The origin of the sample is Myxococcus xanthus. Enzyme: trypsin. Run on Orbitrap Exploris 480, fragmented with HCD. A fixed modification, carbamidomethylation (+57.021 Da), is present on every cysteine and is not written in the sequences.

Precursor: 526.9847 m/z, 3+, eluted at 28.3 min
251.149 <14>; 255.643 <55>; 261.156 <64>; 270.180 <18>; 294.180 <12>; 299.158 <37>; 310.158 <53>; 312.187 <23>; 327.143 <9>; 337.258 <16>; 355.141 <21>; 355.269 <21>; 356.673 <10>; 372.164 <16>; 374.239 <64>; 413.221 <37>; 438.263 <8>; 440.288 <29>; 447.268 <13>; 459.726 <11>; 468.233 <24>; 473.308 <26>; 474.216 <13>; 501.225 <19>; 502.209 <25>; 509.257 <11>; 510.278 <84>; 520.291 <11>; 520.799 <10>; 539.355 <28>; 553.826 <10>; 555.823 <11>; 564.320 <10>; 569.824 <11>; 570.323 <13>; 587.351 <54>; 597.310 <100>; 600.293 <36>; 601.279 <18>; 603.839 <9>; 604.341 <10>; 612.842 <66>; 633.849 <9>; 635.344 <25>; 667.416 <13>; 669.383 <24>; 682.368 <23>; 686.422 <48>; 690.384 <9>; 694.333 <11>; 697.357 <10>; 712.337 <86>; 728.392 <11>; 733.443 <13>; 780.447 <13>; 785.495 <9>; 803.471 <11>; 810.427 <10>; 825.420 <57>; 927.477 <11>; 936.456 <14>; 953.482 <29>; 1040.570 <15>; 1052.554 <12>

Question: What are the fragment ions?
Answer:
y3: 261.156
b5^2: 270.180
y6^2: 294.180
b3-18: 337.258
b3: 355.269
y4: 374.239
b6-18^2: 438.263
b6^2: 447.268
y5: 473.308
y8^2: 520.799
b5: 539.355
b8^2: 553.826
y9^2: 564.320
y6-17: 570.323
y6: 587.351
y10-18^2: 603.839
y10-18^2 M+1: 604.341
y10^2: 612.842
y11^2: 669.383
y7: 686.422

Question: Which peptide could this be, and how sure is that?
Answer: LKLPSK[Biotin]VNVLGGK (high, 90%)

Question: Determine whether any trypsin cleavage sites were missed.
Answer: Missed after K2; count 1.

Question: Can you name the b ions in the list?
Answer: b3, b5, b6 and b8.